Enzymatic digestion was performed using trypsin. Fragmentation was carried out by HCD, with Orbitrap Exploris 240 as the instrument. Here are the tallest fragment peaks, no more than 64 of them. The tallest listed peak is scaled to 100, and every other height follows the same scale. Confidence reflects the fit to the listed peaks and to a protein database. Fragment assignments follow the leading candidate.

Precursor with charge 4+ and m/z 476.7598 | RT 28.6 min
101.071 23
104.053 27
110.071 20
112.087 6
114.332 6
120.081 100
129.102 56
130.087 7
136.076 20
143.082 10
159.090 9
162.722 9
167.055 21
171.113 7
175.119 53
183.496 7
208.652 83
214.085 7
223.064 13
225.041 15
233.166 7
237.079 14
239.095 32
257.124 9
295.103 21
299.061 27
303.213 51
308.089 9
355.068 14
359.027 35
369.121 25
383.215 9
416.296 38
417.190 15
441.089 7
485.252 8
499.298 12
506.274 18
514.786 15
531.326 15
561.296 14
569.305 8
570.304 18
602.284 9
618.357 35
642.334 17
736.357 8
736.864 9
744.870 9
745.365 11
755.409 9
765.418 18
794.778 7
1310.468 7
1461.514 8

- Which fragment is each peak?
  175.119 → y(1)
303.213 → y(2)
416.296 → y(3)
208.652 → y(3)^2
531.326 → y(4)
618.357 → y(5)
765.418 → y(6)
383.215 → y(6)^2
417.190 → b(3)
642.334 → b(5)
755.409 → b(6)
506.274 → b(8)^2
570.304 → b(9)^2
744.870 → b(12)^2
561.296 → b(9)-H2O^2
736.357 → b(12)-NH3^2
257.124 → internal QQ
101.071 → Imm-Q
104.053 → Imm-M
112.087 → Imm-R-NH3
120.081 → Imm-F
736.864 → b(12)-NH3^2 13C

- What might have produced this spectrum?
  * MERPKIQQQFSDLKR	99%

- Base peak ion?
  m/z 120.081, ion Imm-F, the immonium ion of phenylalanine.

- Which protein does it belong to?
  Pre-mRNA-processing factor 6 (PRPF6, O94906), residues 133 to 147.

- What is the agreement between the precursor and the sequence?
  Calculation gives m/z 476.7597, hence an error of +0.2 ppm.